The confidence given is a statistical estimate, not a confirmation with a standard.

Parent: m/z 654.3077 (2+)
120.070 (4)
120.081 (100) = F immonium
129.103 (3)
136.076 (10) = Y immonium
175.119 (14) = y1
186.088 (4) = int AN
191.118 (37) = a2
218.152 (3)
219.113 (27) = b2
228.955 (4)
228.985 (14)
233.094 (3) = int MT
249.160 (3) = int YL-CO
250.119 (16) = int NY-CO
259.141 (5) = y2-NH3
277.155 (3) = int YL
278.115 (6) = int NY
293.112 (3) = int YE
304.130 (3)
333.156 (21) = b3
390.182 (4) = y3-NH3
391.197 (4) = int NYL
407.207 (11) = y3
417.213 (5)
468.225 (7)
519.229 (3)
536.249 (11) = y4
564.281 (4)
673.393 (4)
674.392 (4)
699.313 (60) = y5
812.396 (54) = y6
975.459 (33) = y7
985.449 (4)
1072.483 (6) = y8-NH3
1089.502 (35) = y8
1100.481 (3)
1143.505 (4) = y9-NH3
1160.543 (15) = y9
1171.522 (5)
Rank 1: FANYLYEMTR
Estimated confidence: near certain
Runners-up: n/a
Modifications: none | Chemical formula: C60H86N14O17S | Precursor mass error: -0.6 ppm | Intensity explained: 87% | Backbone bonds with an ion: 8 of 9 | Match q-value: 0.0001 | Residues whose order the peaks leave open: M8-T9

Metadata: Sample details: organism: Metallosphaera javensis; material: whole cells; treatment: none (host monoculture). Peptides were generated by digestion with trypsin. Fragmentation by HCD; spectra measured on Orbitrap Exploris 480.